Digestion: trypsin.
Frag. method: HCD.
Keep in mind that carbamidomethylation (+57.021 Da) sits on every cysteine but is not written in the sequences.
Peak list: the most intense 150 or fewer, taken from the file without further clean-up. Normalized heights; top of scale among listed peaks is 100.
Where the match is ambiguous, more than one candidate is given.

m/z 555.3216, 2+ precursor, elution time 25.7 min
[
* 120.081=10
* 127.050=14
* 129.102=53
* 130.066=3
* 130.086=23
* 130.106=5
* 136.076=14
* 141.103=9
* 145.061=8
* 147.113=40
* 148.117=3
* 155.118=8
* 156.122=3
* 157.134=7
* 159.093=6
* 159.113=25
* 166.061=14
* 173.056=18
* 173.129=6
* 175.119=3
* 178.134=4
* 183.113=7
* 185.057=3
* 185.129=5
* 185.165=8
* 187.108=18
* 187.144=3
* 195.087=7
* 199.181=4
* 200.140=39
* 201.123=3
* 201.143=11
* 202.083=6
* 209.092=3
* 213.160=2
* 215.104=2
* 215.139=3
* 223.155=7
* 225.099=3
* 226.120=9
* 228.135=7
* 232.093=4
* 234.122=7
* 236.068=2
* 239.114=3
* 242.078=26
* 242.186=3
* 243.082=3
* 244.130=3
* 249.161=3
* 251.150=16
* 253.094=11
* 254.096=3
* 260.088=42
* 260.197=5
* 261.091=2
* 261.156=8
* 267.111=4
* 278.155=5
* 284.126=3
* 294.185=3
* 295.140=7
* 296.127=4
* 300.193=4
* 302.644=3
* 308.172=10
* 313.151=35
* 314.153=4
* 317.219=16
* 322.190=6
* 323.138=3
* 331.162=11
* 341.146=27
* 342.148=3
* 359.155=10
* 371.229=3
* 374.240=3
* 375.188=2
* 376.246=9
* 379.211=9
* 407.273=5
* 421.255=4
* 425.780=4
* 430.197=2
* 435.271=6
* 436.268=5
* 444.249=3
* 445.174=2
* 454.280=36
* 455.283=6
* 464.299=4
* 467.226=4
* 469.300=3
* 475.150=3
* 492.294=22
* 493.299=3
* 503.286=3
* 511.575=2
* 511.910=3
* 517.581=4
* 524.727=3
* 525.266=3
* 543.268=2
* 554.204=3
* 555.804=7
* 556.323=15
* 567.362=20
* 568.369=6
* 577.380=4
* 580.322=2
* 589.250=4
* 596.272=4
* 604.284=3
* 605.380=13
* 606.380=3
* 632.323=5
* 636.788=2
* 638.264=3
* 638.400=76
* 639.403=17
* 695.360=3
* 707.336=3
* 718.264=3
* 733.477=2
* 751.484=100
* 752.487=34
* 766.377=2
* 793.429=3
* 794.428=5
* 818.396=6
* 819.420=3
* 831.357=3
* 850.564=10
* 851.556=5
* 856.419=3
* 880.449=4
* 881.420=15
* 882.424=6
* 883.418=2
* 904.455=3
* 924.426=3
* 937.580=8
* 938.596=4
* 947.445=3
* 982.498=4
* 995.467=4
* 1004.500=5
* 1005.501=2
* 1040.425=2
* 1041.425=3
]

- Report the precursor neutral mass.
  The expression (m/z − 1.00728) × 2 evaluates to 1108.629 Da.

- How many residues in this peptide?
  Number of residues: 11.

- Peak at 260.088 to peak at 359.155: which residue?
  They sit 99.067 apart, and that matches valine (V) (residue mass 99.068).

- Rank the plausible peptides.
  * GDSVIAIHGIK [99%]

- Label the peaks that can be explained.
  147.113 y1
260.197 y2
317.219 y3
454.280 y4
567.362 y5
638.400 y6
751.484 y7
376.246 y7 2+
425.780 y8 2+
937.580 y9
469.300 y9 2+
173.056 b2
260.088 b3
359.155 b4
793.429 b8
129.102 y1-H2O
130.086 y1-NH3
242.186 y2-H2O
300.193 y3-NH3
436.268 y4-H2O
242.078 b3-H2O
341.146 b4-H2O
525.266 b6-H2O
145.061 a2
232.093 a3
331.162 a4
157.134 int. IA-CO
159.113 int. SV-CO
185.129 int. IA
185.165 int. VI-CO
187.108 int. SV
195.087 int. HG
213.160 int. VI
223.155 int. IH-CO
251.150 int. IH
308.172 int. IHG
322.190 int. AIH
371.229 int. SVIA
379.211 int. AIHG
421.255 int. IHGI
435.271 int. IAIH
130.106 y1-H2O isotope
148.117 y1 isotope
243.082 b3-H2O isotope
261.091 b3 isotope
342.148 b4-H2O isotope
455.283 y4 isotope
568.369 y5 isotope
639.403 y6 isotope
752.487 y7 isotope

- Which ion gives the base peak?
  m/z 751.484, ion y7, the last 7 residues (IAIHGIK), charge 1+.